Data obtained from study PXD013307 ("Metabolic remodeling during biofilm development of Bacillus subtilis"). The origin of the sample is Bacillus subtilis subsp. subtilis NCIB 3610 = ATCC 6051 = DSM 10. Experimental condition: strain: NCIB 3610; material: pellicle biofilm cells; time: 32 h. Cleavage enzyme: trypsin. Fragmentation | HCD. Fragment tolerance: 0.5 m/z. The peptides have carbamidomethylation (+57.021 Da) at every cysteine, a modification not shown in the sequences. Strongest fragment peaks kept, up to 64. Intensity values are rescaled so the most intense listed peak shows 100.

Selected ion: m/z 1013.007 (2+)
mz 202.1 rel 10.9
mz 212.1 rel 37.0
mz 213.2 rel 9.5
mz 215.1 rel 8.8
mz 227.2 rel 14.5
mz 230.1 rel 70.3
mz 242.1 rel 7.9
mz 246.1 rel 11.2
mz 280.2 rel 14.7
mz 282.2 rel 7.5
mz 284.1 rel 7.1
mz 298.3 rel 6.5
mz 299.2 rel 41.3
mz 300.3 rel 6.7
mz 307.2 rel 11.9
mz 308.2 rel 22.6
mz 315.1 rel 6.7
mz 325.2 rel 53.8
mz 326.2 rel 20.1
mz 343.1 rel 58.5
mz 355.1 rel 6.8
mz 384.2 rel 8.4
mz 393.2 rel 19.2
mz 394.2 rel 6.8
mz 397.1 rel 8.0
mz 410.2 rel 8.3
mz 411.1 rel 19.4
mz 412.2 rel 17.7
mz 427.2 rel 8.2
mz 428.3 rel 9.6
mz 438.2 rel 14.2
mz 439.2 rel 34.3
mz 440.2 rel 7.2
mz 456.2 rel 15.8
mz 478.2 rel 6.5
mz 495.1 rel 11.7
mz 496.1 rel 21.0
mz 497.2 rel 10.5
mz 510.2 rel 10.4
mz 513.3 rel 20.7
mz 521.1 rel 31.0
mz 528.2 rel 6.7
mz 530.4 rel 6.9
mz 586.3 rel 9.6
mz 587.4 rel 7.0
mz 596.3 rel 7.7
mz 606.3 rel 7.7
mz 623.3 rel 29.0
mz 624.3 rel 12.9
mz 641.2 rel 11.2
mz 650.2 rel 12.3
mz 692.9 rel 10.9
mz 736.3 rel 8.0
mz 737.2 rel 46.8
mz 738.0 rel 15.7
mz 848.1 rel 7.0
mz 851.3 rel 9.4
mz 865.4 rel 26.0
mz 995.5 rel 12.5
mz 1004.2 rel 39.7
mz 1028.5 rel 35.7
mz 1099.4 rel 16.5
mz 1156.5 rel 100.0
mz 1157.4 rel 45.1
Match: QTLLGQIN(deam)GAYQSEQFAR 0.98
Formula: C88H137N25O30
Share of listed intensity explained: 68%
Taxon: Bacillus subtilis
Observed mass: 2023.999 Da
Annotated peaks: 246.1 = y2 | 393.2 = y3 | 521.1 = y4 | 650.2 = y5 | 737.2 = y6 | 865.4 = y7 | 1028.5 = y8 | 1099.4 = y9 | 1156.5 = y10 | 692.9 = y12 2+ | 230.1 = b2 | 343.1 = b3 | 456.2 = b4 | 513.3 = b5 | 641.2 = b6 | 212.1 = b2-H2O | 325.2 = b3-H2O | 438.2 = b4-H2O | 439.2 = b4-NH3 | 496.1 = b5-NH3 | 623.3 = b6-H2O | 202.1 = a2 | 315.1 = a3 | 428.3 = a4 | 1004.2 = prec-H2O 2+ | 394.2 = y3 isotope | 440.2 = b4-NH3 isotope | 738.0 = y6 isotope | 1157.4 = y10 isotope